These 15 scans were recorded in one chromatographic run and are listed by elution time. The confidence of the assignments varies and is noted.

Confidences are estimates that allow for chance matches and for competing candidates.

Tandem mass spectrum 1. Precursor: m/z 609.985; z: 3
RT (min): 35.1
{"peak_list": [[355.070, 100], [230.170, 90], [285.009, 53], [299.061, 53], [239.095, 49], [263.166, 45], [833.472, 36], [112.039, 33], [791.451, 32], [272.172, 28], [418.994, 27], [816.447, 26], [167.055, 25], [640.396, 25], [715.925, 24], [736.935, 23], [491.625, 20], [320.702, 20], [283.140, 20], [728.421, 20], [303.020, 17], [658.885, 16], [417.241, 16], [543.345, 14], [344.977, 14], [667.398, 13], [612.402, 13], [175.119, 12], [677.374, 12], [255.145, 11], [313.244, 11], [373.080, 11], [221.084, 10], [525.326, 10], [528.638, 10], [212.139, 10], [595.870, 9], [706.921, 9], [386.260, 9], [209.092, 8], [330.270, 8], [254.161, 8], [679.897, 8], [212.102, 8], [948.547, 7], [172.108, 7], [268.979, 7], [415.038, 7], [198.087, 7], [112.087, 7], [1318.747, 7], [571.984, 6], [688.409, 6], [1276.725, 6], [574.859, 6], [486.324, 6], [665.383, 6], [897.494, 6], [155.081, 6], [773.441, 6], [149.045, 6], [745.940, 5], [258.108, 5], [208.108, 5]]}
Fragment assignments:
175.119,y1
272.172,y2
525.326,y4
263.166,y4^2+
258.108,b2
897.494,b6
254.161,y2-H2O
255.145,y2-NH3
665.383,y6-H3PO4
833.472,y8-H3PO4
417.241,y8-H3PO4^2+
595.870,y9-H3PO4^2+
688.409,y11-H3PO4^2+
736.935,y12-H3PO4^2+
112.087,imm. R-NH3
230.170,intact tag
Sequence: [+42.0106]-SQPGQK[+229.1629]PAAS[+79.9663]PRPR (prob. 99%)
Molecular formula: C72[13C]4H128N24[15N]O25P; Intensity explained: 28%; Cleavages seen: 5 of 13

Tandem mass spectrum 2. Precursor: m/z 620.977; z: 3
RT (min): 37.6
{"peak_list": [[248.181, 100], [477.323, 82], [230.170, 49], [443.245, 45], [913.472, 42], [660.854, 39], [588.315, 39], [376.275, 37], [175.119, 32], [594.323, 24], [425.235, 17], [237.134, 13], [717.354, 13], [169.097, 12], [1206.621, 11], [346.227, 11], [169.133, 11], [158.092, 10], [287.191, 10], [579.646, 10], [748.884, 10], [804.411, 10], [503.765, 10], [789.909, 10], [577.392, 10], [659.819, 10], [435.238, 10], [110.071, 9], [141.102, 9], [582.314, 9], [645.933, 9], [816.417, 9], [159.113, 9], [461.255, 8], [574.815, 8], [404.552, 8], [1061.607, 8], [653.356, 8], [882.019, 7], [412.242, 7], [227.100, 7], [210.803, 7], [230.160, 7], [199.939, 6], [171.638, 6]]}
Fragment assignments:
175.119,y1
588.315,y6
717.354,y7
816.417,y8
913.472,y9
660.854,y13^2+
287.191,b1
158.092,y1-NH3
574.815,y11-H2O^2+
1206.621,y12-NH3
443.245,b3-H3PO4
346.227,a2
230.170,intact tag
Sequence: [+229.1629]-GSS[+79.9663]PGPRPVEGTPASR (prob. 80%) / [+229.1629]-GS[+79.9663]SPGPRPVEGTPASR (prob. 10%)

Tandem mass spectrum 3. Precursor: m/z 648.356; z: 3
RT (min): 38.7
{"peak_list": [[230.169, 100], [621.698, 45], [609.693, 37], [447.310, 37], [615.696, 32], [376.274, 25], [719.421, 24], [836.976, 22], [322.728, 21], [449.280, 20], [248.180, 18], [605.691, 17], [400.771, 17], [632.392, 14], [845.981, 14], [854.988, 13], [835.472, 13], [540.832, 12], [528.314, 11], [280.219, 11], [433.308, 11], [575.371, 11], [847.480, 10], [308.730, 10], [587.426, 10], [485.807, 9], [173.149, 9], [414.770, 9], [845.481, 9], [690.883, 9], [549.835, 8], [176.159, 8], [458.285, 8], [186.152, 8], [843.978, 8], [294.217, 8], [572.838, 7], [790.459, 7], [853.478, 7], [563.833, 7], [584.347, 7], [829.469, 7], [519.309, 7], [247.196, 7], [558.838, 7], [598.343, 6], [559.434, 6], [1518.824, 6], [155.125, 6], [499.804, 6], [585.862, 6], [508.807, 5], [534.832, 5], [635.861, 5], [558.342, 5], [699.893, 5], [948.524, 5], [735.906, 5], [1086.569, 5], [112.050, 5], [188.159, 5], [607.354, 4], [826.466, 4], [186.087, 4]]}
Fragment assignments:
376.274,y1
447.310,y2
575.371,y3
632.392,y4
719.421,y5
790.459,y6
847.480,y7
948.524,y8
587.426,b1
294.217,b1^2+
322.728,b2^2+
414.770,b4^2+
558.342,y3-NH3
829.469,y7-H2O
449.280,b5-H3PO4^2+
499.804,b6-H3PO4^2+
528.314,b7-H3PO4^2+
563.833,b8-H3PO4^2+
607.354,b9-H3PO4^2+
635.861,b10-H3PO4^2+
699.893,b11-H3PO4^2+
559.434,a1
615.696,p-H3PO4^3+
230.169,intact tag
Sequence: [+229.1629]-K[+229.1629]GPSS[+79.9663]TGASGQAK[+229.1629] (prob. 90%)
Molecular formula: C71[13C]12H143N19[15N]3O28P; Intensity explained: 48%; Cleavages seen: 11 of 12; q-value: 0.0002

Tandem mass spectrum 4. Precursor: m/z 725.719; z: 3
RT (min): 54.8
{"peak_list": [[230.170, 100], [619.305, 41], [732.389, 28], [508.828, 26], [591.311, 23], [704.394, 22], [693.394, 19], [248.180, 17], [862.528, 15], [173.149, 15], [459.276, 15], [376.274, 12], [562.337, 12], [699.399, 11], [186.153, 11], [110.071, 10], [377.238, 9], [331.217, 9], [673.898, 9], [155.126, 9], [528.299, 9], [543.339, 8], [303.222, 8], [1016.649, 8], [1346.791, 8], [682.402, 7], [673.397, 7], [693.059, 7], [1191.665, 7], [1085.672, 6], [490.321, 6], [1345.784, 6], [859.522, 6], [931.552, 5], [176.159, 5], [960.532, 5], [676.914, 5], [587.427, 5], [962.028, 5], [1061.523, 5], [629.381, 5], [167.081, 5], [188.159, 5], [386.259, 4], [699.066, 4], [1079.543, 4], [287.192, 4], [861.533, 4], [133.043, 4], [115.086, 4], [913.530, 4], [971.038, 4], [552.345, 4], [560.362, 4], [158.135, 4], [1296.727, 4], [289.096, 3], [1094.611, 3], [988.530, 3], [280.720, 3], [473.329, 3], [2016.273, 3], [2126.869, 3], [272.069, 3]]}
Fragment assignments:
376.274,y1
562.337,y3
1016.649,y5
508.828,y5^2+
331.217,b1
459.276,b2
619.305,b3
732.389,b4
1085.672,y6-H3PO4
543.339,y6-H3PO4^2+
1345.784,y8-H3PO4
673.397,y8-H3PO4^2+
1061.523,b7-H3PO4
303.222,a1
591.311,a3
704.394,a4
693.059,p-H3PO4^3+
133.043,imm. C(cam)
230.170,intact tag
673.898,y8-H3PO4^2+ isotope
1346.791,y8-H3PO4 isotope
Sequence: [+229.1629]-TQC[+57.0215]IPYS[+79.9663]PK[+229.1629]GEK[+229.1629] (prob. 99%)
Molecular formula: C85[13C]12H159N19[15N]3O29PS; Intensity explained: 57%; Cleavages seen: 7 of 11

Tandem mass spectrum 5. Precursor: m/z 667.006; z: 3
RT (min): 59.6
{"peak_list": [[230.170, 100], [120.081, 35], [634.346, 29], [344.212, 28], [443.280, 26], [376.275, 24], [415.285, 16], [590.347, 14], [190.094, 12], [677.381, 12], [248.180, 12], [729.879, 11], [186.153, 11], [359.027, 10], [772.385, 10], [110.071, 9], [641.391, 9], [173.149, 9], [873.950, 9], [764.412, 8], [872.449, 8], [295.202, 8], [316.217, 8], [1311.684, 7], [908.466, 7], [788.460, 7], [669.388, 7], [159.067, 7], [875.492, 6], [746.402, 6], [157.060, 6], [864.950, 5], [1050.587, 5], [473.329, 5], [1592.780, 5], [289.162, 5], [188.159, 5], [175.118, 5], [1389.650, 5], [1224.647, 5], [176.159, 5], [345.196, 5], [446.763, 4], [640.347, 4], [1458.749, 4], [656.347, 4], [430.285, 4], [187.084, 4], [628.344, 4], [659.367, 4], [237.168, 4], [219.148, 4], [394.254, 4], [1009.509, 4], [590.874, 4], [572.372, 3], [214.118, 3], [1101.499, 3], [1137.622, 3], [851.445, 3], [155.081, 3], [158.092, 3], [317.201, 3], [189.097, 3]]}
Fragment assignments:
376.275,y1
295.202,y3^2+
344.212,b1
443.280,b2
590.347,b3
677.381,b4
764.412,b5
851.445,b6
908.466,b7
1009.509,b8
572.372,y3-NH3
446.763,y6-H3PO4^2+
1050.587,y8-H3PO4
1137.622,y9-H3PO4
1224.647,y10-H3PO4
1311.684,y11-H3PO4
656.347,y11-H3PO4^2+
1458.749,y12-H3PO4
729.879,y12-H3PO4^2+
659.367,b4-H2O
746.402,b5-H2O
316.217,a1
415.285,a2
634.346,p-H3PO4^3+
120.081,imm. F
230.170,intact tag
Sequence: [+229.1629]-NVFSSSGTS[+79.9663]FSGRK[+229.1629] (prob. 55%) / [+229.1629]-NVFSSSGTSFS[+79.9663]GRK[+229.1629] (prob. 45%)

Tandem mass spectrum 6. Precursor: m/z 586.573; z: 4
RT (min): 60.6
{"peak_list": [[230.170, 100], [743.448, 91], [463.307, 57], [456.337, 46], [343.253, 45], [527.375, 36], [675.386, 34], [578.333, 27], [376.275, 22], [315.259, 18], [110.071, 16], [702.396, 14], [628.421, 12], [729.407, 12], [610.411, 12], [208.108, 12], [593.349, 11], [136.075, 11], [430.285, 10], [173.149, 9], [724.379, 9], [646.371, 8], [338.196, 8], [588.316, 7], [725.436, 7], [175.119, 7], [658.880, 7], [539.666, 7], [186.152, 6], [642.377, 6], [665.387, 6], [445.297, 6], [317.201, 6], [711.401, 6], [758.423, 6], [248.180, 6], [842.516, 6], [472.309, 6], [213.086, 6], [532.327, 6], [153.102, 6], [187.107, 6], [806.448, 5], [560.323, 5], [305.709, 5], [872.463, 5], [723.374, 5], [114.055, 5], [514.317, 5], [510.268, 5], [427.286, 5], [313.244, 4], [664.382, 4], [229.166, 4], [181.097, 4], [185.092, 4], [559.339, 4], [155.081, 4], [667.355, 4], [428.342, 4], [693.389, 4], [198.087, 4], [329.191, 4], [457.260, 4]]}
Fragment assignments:
376.275,y1
463.307,y2
578.333,y3
675.386,y4
338.196,y4^2+
343.253,b1
456.337,b2
527.375,b3
628.421,b4
743.448,b5
842.516,b6
445.297,y2-H2O
560.323,y3-H2O
329.191,y4-H2O^2+
758.423,y5-H3PO4
872.463,y6-H3PO4
658.880,y8-H3PO4^2+
702.396,y9-H3PO4^2+
610.411,b4-H2O
725.436,b5-H2O
315.259,a1
428.342,a2
185.092,internal PD-CO
187.107,internal VS
213.086,internal PD
472.309,internal K[+229.1629]N
514.317,internal SSK[+229.1629]-H2O
532.327,internal SSK[+229.1629]
559.339,internal SK[+229.1629]N
646.371,internal SSK[+229.1629]N
230.170,intact tag
Sequence: [+229.1629]-ILATDVSSK[+229.1629]NT[+79.9663]PDSK[+229.1629] (prob. 95%)
Molecular formula: C90[13C]12H175N21[15N]3O35P; Intensity explained: 74%; Cleavages seen: 10 of 14; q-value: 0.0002

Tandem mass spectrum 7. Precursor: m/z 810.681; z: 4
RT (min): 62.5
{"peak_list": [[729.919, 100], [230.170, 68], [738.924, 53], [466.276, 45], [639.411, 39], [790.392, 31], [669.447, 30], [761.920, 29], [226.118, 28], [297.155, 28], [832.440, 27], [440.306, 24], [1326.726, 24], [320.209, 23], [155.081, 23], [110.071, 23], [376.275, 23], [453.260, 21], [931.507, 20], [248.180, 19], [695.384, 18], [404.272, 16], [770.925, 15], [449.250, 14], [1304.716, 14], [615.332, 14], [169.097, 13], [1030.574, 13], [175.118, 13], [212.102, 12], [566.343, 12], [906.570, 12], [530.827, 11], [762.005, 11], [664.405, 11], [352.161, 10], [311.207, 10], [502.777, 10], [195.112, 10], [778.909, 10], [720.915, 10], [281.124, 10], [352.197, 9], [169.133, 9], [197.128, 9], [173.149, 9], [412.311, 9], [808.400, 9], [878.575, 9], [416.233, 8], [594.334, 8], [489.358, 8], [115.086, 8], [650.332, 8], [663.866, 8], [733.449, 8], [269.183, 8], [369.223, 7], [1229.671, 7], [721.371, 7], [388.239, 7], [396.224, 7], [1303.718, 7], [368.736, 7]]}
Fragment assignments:
175.118,y1
369.223,y3
466.276,y4
594.334,y5
695.384,y6
832.440,y7
931.507,y8
1030.574,y9
1326.726,y12
663.866,y12^2+
502.777,b7^2+
615.332,b10^2+
352.197,y3-NH3
449.250,y4-NH3
639.411,b4-H3PO4
320.209,b4-H3PO4^2+
368.736,b5-H3PO4^2+
906.570,b7-H3PO4
530.827,b9-H3PO4^2+
566.343,b10-H3PO4^2+
212.102,internal PGG
226.118,internal APG
297.155,internal PAQ
396.224,internal PAQV
110.071,imm. H
230.170,intact tag
Sequence: [+229.1629]-RLAS[+79.9663]PVAPGALTTPGGSAPAQVVHTQPPPR (prob. 90%)
Molecular formula: C137[13C]4H233N41[15N]O43P; Intensity explained: 45%; Cleavages seen: 11 of 29; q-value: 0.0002

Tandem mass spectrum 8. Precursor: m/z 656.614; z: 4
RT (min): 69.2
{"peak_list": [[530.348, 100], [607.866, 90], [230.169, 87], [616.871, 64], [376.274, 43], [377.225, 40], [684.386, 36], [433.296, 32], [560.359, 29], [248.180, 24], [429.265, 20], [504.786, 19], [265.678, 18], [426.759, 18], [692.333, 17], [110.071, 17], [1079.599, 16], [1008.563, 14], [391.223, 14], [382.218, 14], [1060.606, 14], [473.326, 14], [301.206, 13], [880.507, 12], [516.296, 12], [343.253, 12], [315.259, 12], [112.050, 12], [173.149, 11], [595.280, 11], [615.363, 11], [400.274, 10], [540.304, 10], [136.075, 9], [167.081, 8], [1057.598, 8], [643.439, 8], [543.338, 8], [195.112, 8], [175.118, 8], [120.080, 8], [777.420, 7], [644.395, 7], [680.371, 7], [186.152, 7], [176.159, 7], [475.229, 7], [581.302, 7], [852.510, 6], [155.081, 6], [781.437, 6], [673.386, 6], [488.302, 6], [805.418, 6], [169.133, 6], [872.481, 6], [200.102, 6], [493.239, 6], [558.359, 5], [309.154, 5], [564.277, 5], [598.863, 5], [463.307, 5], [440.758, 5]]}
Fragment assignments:
376.274,y1
301.206,b1
377.225,b5^2+
1008.563,b8
504.786,b8^2+
1079.599,b9
540.304,b9^2+
110.071,imm. H
120.080,imm. F
230.169,intact tag
Sequence: [+229.1629]-APQARPSAAQC[+57.0215]LSHPWFLK[+229.1629] (prob. 90%)
Molecular formula: C114[13C]8H189N31[15N]2O29S; Intensity explained: 25%; Cleavages seen: 5 of 18; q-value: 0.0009

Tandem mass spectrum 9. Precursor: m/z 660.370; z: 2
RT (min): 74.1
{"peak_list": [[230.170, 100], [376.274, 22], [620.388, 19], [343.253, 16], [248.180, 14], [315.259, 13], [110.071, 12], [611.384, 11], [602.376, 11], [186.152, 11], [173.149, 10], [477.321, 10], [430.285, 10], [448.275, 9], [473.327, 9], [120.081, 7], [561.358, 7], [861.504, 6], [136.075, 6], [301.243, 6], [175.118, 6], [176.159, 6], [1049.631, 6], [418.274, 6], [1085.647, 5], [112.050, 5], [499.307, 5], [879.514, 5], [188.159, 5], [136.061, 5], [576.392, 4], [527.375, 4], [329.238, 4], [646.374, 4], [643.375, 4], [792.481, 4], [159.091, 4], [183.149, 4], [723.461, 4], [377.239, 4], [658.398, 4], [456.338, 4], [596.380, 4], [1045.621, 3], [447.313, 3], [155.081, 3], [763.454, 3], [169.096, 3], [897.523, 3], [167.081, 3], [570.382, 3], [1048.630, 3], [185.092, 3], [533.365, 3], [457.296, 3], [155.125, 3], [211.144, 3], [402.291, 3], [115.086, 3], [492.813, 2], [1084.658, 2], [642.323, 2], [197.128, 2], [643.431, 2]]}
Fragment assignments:
376.274,y1
477.321,y2
576.392,y3
723.461,y4
343.253,b1
430.285,b2
792.481,y5-H3PO4
879.514,y6-H3PO4
499.307,b3-H3PO4
646.374,b4-H3PO4
315.259,a1
402.291,a2
611.384,p-H3PO4^2+
120.081,imm. F
230.170,intact tag
Sequence: [+229.1629]-LSS[+79.9663]FVTK[+229.1629] (prob. 99%)
Molecular formula: C52[13C]8H101N10[15N]2O18P; Intensity explained: 46%; Cleavages seen: 6 of 6

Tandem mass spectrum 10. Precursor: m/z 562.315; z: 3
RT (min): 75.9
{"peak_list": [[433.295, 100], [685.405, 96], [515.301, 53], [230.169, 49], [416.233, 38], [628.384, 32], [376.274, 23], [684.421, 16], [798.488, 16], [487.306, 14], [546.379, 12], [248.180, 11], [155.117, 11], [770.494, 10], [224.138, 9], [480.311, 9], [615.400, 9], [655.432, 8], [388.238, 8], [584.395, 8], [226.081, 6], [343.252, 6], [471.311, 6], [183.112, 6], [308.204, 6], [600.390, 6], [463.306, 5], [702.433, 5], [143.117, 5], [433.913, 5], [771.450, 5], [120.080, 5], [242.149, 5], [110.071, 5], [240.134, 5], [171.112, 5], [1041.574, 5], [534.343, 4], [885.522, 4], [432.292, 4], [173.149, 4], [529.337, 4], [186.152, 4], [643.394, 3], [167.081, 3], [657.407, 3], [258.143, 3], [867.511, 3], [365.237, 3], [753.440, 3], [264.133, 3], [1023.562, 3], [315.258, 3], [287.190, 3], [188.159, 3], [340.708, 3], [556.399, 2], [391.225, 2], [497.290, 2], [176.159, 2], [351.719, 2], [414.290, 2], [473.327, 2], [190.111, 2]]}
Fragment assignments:
376.274,y1
433.295,y2
546.379,y3
287.190,b1
416.233,b2
515.301,b3
628.384,b4
685.405,b5
798.488,b6
885.522,b7
615.400,y4-H3PO4
308.204,y4-H3PO4^2+
702.433,y5-H3PO4
351.719,y5-H3PO4^2+
497.290,b3-H2O
867.511,b7-H2O
1041.574,b9-H3PO4
388.238,a2
487.306,a3
600.390,a4
657.407,a5
770.494,a6
143.117,internal LG-CO
171.112,internal LG
240.134,internal GLS-H2O
258.143,internal GLS
230.169,intact tag
Sequence: [+229.1629]-GEVLGLSSS[+79.9663]LGK[+229.1629] (prob. 90%) / [+229.1629]-GEVLGLSS[+79.9663]SLGK[+229.1629] (prob. 10%)
Molecular formula: C65[13C]8H128N15[15N]2O25P; Intensity explained: 73%; Cleavages seen: 10 of 11

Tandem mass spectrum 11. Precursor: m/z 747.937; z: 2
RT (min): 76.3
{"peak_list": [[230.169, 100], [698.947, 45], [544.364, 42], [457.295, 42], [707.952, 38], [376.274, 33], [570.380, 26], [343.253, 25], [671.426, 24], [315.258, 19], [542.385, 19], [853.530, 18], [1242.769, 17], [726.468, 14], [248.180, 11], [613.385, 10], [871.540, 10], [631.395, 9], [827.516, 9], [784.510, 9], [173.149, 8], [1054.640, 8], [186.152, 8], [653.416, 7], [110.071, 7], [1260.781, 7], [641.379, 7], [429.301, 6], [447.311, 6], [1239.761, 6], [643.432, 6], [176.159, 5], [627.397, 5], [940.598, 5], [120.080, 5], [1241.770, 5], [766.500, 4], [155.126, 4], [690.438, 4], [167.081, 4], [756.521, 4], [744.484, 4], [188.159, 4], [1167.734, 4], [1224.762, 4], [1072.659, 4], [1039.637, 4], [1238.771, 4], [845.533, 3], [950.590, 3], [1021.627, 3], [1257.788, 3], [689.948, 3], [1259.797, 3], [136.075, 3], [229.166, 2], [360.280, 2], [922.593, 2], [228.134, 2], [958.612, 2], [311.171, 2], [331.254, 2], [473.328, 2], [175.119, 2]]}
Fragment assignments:
376.274,y1
447.311,y2
544.364,y3
343.253,b1
457.295,b2
570.380,b3
671.426,b4
784.510,b5
613.385,y4-H3PO4
726.468,y5-H3PO4
827.516,y6-H3PO4
940.598,y7-H3PO4
1054.640,y8-H3PO4
653.416,b4-H2O
766.500,b5-H2O
853.530,b6-H3PO4
950.590,b7-H3PO4
1021.627,b8-H3PO4
315.258,a1
429.301,a2
542.385,a3
643.432,a4
756.521,a5
698.947,p-H3PO4^2+
228.134,internal NL
230.169,intact tag
Sequence: [+229.1629]-LNLTLS[+79.9663]PAK[+229.1629] (prob. 99%)
Molecular formula: C59[13C]8H118N13[15N]2O20P; Intensity explained: 69%; Cleavages seen: 8 of 8; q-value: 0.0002

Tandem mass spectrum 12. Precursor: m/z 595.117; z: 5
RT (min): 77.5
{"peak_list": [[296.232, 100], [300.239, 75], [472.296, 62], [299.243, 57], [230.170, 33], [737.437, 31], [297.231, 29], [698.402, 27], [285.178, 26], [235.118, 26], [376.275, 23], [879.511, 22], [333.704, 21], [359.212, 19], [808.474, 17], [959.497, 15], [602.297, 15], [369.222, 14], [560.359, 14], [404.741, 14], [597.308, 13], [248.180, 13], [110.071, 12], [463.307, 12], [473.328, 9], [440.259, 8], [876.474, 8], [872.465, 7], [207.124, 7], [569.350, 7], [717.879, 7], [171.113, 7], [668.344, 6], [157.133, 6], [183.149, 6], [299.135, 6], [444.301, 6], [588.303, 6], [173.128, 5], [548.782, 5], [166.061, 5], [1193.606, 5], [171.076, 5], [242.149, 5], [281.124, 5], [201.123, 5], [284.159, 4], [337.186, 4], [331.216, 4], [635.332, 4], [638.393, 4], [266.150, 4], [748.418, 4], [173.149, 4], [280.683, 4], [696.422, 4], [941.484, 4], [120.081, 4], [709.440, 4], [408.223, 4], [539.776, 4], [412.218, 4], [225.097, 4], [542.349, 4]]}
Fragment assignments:
376.275,y1
463.307,y2
560.359,y3
280.683,y3^2+
359.212,b1
472.296,b2
569.350,b3
737.437,b5
808.474,b6
879.511,b7
542.349,y3-H2O
331.216,a1
444.301,a2
709.440,a5
242.149,internal AIG
266.150,internal PPA
337.186,internal PPAA
408.223,internal PPAAA
110.071,imm. H
230.170,intact tag
Sequence: [+229.1629]-ELPPAAAIGATSLVAAPHSSSSS[+79.9663]PSK[+229.1629] (prob. 30%) / [+229.1629]-ELPPAAAIGATSLVAAPHS[+79.9663]SSSSPSK[+229.1629] (prob. 10%) / [+229.1629]-ELPPAAAIGATS[+79.9663]LVAAPHSSSSSPSK[+229.1629] (prob. 10%) / [+229.1629]-ELPPAAAIGATSLVAAPHSS[+79.9663]SSSPSK[+229.1629] (prob. 10%) / anything else (prob. 40%)

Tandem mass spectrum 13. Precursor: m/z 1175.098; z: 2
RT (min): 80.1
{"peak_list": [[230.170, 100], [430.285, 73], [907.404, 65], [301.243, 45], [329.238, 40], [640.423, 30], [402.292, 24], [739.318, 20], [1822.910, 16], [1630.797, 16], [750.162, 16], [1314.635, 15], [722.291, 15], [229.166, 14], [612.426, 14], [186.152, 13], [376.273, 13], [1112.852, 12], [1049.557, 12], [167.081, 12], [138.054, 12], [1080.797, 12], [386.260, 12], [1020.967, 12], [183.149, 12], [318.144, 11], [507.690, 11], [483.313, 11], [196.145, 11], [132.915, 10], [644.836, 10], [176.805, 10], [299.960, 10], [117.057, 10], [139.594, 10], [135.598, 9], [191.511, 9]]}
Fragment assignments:
739.318,y6
907.404,y8
329.238,b1
430.285,b2
640.423,b4
722.291,y6-NH3
1314.635,y13-H3PO4
301.243,a1
402.292,a2
612.426,a4
318.144,internal PGY
230.170,intact tag
Sequence: [+229.1629]-VTPLPSLAS[+79.9663]PAVPAPGYC[+57.0215]SR (prob. 65%) / [+229.1629]-VTPLPS[+79.9663]LASPAVPAPGYC[+57.0215]SR (prob. 20%)

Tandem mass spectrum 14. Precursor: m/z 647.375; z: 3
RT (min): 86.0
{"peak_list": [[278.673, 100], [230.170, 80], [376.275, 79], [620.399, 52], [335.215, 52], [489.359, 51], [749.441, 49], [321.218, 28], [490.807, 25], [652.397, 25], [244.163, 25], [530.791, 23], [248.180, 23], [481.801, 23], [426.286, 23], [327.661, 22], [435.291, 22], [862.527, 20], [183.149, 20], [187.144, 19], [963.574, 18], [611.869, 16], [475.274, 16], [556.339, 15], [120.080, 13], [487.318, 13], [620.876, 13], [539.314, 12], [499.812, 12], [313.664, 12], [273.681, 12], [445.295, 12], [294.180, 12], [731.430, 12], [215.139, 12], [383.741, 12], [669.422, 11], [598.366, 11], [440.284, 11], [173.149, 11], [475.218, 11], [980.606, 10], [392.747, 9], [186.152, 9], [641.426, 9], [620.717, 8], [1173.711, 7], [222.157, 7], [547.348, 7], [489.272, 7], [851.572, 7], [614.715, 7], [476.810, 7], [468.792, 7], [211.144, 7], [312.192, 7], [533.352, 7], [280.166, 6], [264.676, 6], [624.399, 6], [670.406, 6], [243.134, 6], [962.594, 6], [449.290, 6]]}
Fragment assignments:
376.275,y1
489.359,y2
620.399,y3
749.441,y4
862.527,y5
963.574,y6
1173.711,y8
487.318,b2
244.163,b2^2+
327.661,b3^2+
489.272,b6^2+
731.430,y4-H2O
556.339,b3-H3PO4
278.673,b3-H3PO4^2+
669.422,b4-H3PO4
335.215,b4-H3PO4^2+
383.741,b5-H3PO4^2+
440.284,b6-H3PO4^2+
980.606,b7-H3PO4
490.807,b7-H3PO4^2+
530.791,b7-H2O^2+
547.348,b8-H3PO4^2+
611.869,b9-H3PO4^2+
614.715,p-H3PO4^3+
183.149,internal LP-CO
187.144,internal IT-CO
211.144,internal LP
215.139,internal IT
243.134,internal IE
294.180,internal PIT-H2O
312.192,internal PIT
475.218,internal TIEM
230.170,intact tag
Sequence: [+229.1629]-TRS[+79.9663]LPITIEMLK[+229.1629] (prob. 99%)
Molecular formula: C78[13C]8H153N18[15N]2O25PS; Intensity explained: 69%; Cleavages seen: 9 of 11; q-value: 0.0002

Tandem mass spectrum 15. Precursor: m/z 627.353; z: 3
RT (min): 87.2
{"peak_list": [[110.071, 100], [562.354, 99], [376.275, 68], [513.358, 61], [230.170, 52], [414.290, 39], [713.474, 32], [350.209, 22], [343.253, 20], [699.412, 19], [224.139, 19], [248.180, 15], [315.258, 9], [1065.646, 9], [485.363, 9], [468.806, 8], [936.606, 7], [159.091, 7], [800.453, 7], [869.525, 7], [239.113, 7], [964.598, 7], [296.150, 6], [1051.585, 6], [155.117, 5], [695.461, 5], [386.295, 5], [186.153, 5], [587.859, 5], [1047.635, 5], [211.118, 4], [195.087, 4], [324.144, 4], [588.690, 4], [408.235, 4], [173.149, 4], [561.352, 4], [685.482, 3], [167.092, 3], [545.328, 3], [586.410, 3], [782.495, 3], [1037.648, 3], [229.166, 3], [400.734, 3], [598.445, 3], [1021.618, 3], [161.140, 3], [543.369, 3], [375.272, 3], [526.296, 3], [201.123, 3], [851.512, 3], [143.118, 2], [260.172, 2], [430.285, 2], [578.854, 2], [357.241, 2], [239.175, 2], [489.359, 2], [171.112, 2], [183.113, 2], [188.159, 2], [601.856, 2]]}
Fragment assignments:
376.275,y1
562.354,y2
699.412,y3
350.209,y3^2+
800.453,y4
400.734,y4^2+
343.253,b1
414.290,b2
513.358,b3
713.474,b5
545.328,y2-NH3
695.461,b5-H2O
782.495,b6-H2O
869.525,b7-H3PO4
315.258,a1
386.295,a2
485.363,a3
685.482,a5
143.118,internal AV-CO
171.112,internal AV
183.113,internal LS-H2O
201.123,internal LS
211.118,internal TH-CO
239.113,internal TH
296.150,internal HW-CO
324.144,internal HW
110.071,imm. H
159.091,imm. W
230.170,intact tag
Sequence: [+229.1629]-LAVLSSS[+79.9663]LTHWK[+229.1629] (prob. 65%) / [+229.1629]-LAVLSS[+79.9663]SLTHWK[+229.1629] (prob. 30%)

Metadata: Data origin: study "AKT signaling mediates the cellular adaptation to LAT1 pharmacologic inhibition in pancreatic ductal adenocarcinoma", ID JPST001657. Source species: Homo sapiens. The study asks how pancreatic cancer cells adapt to pharmacologic inhibition of the amino acid transporter LAT1. MIA PaCa-2 cells were treated with the LAT1 inhibitor JPH203, and a second experiment combined it with the AKT inhibitor MK-2206. Each experiment is one TMT-multiplexed set: the phosphoproteomics set was enriched by IMAC and run as several fractions, and the combination set was run as two runs. The protease here was trypsin. Data acquired on Q Exactive.